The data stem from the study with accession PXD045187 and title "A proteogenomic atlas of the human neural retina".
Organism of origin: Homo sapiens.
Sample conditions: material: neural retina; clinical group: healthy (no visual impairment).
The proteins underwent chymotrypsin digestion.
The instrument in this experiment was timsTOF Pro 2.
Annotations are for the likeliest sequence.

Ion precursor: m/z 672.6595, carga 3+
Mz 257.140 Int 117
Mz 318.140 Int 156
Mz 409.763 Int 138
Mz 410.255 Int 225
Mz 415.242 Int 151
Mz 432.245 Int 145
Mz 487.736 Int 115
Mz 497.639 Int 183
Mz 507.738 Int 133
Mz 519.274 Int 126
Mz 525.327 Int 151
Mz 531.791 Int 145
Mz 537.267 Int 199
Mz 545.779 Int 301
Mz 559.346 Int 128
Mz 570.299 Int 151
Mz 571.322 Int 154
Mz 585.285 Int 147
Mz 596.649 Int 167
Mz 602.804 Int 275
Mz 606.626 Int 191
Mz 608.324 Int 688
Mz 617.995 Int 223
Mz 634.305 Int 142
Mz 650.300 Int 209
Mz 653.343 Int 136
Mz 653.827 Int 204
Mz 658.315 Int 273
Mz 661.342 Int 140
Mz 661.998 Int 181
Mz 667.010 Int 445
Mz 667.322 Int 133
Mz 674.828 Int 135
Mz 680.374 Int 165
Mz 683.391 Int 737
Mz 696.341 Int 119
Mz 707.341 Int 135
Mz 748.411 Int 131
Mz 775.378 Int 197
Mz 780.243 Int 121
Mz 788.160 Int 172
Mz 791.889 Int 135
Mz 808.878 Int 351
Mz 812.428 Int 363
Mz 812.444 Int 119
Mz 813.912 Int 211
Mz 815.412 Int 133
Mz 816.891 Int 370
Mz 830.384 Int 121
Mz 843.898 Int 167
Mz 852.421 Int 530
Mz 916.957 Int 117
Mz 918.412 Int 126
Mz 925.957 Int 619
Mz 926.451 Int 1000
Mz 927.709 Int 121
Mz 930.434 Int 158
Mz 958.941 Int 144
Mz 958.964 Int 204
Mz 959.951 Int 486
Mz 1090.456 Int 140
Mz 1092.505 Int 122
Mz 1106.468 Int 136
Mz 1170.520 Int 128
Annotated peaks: 570.299 [y4] | 683.391 [y5 +L] | 812.428 [y6 +E] | 926.451 [y7 +N] | 1170.520 [y9 +DE] | 816.891 [y13 2+] | 930.434 [y15 2+ +NL] | 958.964 [y16 2+ +G] | 545.779 [b10 2+] | 602.804 [b11 2+ +N] | 667.322 [b12 2+ +E] | 852.421 [b15 2+ +LKE] | 925.957 [b16 2+ +F] | 519.274 [y8-H2O 2+] | 537.267 [b10-NH3 2+] | 658.315 [b12-H2O 2+] | 843.898 [b15-NH3 2+] | 916.957 [b16-H2O 2+] | 667.010 [precursor-NH3 3+]
Peptide candidates: {"VGNLPHDIDENELKEFF": 0.99}
Mods: none; Molecular formula: C91H134N22O30; Calculated mass: 2014.9636 Da; Explained intensity: 44%; Bonds covered: 10 of 16; Measured neutral mass: 2014.957 Da; Order not fixed by the main ion series: N3-L4, P5-I8, D9-E10, K14-E15